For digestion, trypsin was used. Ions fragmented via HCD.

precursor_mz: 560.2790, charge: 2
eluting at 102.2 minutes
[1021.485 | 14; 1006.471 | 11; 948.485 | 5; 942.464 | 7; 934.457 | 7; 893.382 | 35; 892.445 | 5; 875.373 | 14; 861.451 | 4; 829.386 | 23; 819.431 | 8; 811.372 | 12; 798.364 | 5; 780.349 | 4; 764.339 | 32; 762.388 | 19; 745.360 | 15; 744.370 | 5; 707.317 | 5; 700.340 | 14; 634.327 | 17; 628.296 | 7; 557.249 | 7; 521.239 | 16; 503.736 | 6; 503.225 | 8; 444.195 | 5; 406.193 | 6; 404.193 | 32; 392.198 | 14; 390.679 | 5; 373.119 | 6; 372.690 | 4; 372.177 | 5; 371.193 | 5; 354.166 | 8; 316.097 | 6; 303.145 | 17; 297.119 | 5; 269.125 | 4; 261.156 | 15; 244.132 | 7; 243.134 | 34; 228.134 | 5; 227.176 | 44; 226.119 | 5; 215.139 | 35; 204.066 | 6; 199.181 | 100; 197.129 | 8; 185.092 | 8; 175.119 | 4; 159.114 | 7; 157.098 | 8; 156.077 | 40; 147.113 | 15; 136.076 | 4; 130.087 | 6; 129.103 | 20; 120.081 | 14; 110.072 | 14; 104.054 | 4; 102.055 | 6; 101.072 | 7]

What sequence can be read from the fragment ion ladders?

With a charge of 2+, the precursor at m/z 560.2790 amounts to 1118.543 Da as a neutral molecule.

y ions: C-terminus first, starting mass water plus a proton (19.018):
y1 156.077: +137.059 = H
y2 303.145: +147.068 = F
y3 404.193: +101.048 = T
y? 707.317: +303.124 = a gap that could be M(+15.99) + R
y? 764.339: +57.022 = G
y? 893.382: +129.043 = E
y? 1006.471: +113.089 = L/I
From the end of the y ladder to the whole peptide (MH+): 113.08 = L/I

So far the sequence reads LLEG<gap 303.124>TFH, with masses in place of the unread parts. Mass does not tell L from I, so L stands for either.

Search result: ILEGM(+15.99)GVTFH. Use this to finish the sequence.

The gap of 303.124 is M(+15.99)GV, calculated 303.125.
Calculated mass 1118.543 Da; observed 1118.543 Da.

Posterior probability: 0.99
Annotation: 102.055 [immonium E], 104.054 [immonium M], 110.072 [immonium H], 120.081 [immonium F], 129.103 [GV-28 internal], 156.077 [y1], 157.098 [GV internal], 199.181 [a2], 215.139 [LE-28 internal], 227.176 [b2], 243.134 [LE internal], 303.145 [y2], 354.166 [y6(2+)], 404.193 [y3], 503.736 [y9(2+)], 700.340 [y7-64], 707.317 [y6], 764.339 [y7], 829.386 [y8-64], 875.373 [y8-18], 893.382 [y8], 942.464 [y9-64], 1006.471 [y9]